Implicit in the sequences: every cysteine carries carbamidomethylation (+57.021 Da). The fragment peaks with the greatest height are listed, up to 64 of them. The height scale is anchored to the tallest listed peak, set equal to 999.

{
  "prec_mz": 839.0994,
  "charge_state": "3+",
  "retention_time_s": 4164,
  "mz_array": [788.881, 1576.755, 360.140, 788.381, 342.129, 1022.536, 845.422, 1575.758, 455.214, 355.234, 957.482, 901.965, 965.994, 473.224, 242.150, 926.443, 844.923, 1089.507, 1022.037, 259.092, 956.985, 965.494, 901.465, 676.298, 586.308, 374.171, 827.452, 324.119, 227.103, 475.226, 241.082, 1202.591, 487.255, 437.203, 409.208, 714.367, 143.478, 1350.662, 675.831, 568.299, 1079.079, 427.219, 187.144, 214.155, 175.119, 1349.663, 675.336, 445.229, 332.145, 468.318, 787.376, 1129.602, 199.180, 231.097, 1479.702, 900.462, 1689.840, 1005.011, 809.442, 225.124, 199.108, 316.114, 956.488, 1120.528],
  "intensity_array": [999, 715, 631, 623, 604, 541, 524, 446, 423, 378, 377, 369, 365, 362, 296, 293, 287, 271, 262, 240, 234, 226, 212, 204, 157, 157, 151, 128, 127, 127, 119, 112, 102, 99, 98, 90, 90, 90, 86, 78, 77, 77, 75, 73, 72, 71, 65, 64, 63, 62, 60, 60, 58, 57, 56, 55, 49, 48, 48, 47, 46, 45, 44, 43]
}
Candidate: [+42.0106]-TDTIIQLLPEFLYHLSNGNER (confidence 90%)
Modified residues: acetylation on the N-terminus
Formula: C113H175N29O36
Explained intensity: 92%
Bond coverage: 14 of 20
Source protein: Condensin complex subunit 1 (dpy-28, Q9U2M1)
Precursor neutral mass: 2514.276 Da
Stretches of unproven order: T1-D2, P9-E10, H14-L15, S16-N17, G18-E20
Identified fragments:
788.88: y13 2+ iso1
1576.76: y13 iso1
360.14: b3
788.38: y13 2+
342.13: b3-H2O
1022.54: y17 2+ iso1
845.42: y14 2+ iso1
1575.76: y13
455.21: b4-H2O
355.23: internal-IIQ
957.48: y16-NH3 2+ iso1
901.97: y15 2+ iso1
965.99: y16 2+ iso1
473.22: b4
242.15: internal-IQ
926.44: y8
844.92: y14 2+
1089.51: y9
1022.04: y17 2+
259.09: b2
956.99: y16-NH3 2+
965.49: y16 2+
901.47: y15 2+
676.30: y6
586.31: b5
374.17: internal-PEF
827.45: b7
227.10: internal-PE
475.23: y4
241.08: b2-H2O
1202.59: y10
487.26: internal-LPEF
714.37: b6
1350.66: y11 iso1
675.83: y11 2+ iso1
568.30: b5-H2O
214.16: internal-IQ-CO
175.12: y1
1349.66: y11
675.34: y11 2+
445.23: a4
332.15: a3
468.32: internal-IIQL
787.38: internal-PEFLYH
231.10: a2
809.44: b7-H2O
199.11: internal-PE-CO
956.49: y16-H2O 2+

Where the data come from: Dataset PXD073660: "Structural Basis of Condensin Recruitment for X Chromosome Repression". Sample source (organism): Caenorhabditis elegans. Sample details: treatment: BS3 cross-linking; dose: 0.5 mM BS3; extract: in-gel trypsin digest of cross-linked bands. For digestion, trypsin was used. Acquired on Orbitrap Ascend.